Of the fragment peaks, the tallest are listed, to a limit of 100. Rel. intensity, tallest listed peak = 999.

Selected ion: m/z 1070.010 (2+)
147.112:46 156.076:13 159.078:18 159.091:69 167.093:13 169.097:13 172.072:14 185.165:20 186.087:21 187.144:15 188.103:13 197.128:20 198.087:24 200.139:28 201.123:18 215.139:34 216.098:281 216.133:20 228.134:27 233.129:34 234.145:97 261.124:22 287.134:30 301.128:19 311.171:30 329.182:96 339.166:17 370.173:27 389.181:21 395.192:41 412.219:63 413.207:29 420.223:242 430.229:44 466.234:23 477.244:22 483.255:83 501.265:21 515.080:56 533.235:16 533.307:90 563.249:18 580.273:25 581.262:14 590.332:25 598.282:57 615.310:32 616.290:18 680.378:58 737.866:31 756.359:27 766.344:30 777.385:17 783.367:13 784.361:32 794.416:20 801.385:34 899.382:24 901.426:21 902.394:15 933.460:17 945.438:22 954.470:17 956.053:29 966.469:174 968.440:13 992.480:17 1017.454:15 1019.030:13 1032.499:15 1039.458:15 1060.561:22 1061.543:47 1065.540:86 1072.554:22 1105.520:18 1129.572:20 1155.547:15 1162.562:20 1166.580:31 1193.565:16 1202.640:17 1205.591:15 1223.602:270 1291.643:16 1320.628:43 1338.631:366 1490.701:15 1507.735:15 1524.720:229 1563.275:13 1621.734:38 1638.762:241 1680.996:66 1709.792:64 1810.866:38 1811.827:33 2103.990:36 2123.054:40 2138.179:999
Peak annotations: 147.112 y1 +K | 234.145 y2 +S | 420.223 y3 +W | 533.307 y4 +I | 680.378 y5 +F | 794.416 y6 +N | 966.469 y7 +D(+57.02) | 1065.540 y8 +V | 1166.580 y9 +T | 1223.602 y10 +G | 1338.631 y11 +D | 1524.720 y12 +W | 1638.762 y13 +N | 1709.792 y14 +A | 216.098 b2 +TN | 329.182 b3 +L | 430.229 b4 +T | 501.265 b5 +A | 615.310 b6 +N | 801.385 b7 +W | 216.133 y2-H2O | 777.385 y6-NH3 | 1205.591 y10-H2O | 1320.628 y11-H2O | 1621.734 y13-NH3 | 198.087 b2-H2O | 311.171 b3-H2O | 412.219 b4-H2O | 413.207 b4-NH3 | 483.255 b5-H2O | 598.282 b6-NH3 | 783.367 b7-H2O | 784.361 b7-NH3 | 899.382 b8-NH3 | 1155.547 b11-H2O | 188.103 a2 | 159.078 GT internal | 186.087 AN internal | 187.144 LT-CO internal | 197.128 LT-H2O internal | 200.139 NL-CO internal | 201.123 TV internal | 215.139 LT internal | 228.134 NL internal | 287.134 TAN internal | 301.128 NW internal | 533.235 VD(+57.02)NF internal | 159.091 Imm-W
Call: TNLTANWDGTVD(+57.02)NFIWSK [good, 90%]
Calculated monoisotopic mass: 2138.0069 Da | Bonds covered: 16 of 17 | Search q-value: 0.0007

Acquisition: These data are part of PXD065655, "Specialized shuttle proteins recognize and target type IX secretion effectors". This one is from Flavobacterium johnsoniae. The sample: strain: CJ1827 (streptomycin-resistant derivative of ATCC 17061); material: cell lysate; medium: Casitone Yeast Extract (CYE); extract: anti-GFP co-immunoprecipitation after DSSO cross-linking. Protein cleavage by trypsin. Source instrument: Q Exactive Plus. Note that fragments of known charge are reported as if singly charged.